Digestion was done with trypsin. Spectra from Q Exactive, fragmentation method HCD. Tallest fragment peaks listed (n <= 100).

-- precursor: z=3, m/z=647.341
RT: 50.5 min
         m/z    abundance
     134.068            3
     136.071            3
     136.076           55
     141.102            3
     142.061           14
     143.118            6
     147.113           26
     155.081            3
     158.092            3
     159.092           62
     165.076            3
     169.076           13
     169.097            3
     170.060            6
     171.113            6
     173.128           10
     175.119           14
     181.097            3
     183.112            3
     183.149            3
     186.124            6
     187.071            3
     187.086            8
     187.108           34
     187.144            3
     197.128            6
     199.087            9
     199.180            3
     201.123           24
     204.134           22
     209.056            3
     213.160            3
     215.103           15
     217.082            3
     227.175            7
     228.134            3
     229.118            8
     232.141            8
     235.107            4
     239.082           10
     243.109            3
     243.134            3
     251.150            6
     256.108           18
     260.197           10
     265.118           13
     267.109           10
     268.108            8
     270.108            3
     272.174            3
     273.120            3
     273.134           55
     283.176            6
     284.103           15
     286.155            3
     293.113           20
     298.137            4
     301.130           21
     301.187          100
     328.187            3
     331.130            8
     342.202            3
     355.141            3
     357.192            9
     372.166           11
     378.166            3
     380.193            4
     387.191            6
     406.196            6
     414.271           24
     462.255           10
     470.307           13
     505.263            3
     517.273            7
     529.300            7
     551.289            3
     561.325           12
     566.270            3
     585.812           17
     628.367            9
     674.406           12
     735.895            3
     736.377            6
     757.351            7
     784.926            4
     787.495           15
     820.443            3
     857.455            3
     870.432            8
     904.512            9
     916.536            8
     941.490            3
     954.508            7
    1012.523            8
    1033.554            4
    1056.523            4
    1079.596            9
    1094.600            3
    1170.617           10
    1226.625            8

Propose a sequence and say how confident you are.
NWAVWLHEYLVDLPGK (confident)

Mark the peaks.
imm Y (136.076) | AV-CO internal (143.118) | y1 (147.113) | PG internal (155.081) | imm W (159.092) | AV internal (171.113) | y2-H2O (186.124) | y2-NH3 (187.108) | DL-CO internal (201.123) | y2 (204.134) | LV internal (213.160) | VD internal (215.103) | DL internal (229.118) | LH internal (251.150) | EY-CO internal (265.118) | HE internal (267.109) | a2 (273.134) | y3-H2O (283.176) | b2-NH3 (284.103) | VW internal (286.155) | EY internal (293.113) | b2 (301.130) | y3 (301.187) | LVD internal (328.187) | b3-NH3 (355.141) | WAV internal (357.192) | b3 (372.166) | LHE internal (380.193) | EYL internal (406.196) | y4 (414.271) | EYLV internal (505.263) | y5 (529.300) | WLHE internal (566.270) | y10 2+ (585.812) | y6 (628.367) | y13 2+ (784.926) | y14 2+ (820.443) | y8 (904.512) | y9 (1033.554) | y10 (1170.617)

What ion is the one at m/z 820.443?
The m/z 820.443 peak is y14 2+, meaning the last 14 residues (AVWLHEYLVDLPGK), charge 2+.

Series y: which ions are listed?
y1, y2, y3, y4, y5, y6, y8, y9, y10, y13 and y14.

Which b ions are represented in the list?
b2 and b3.

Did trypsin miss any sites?
Count: 0.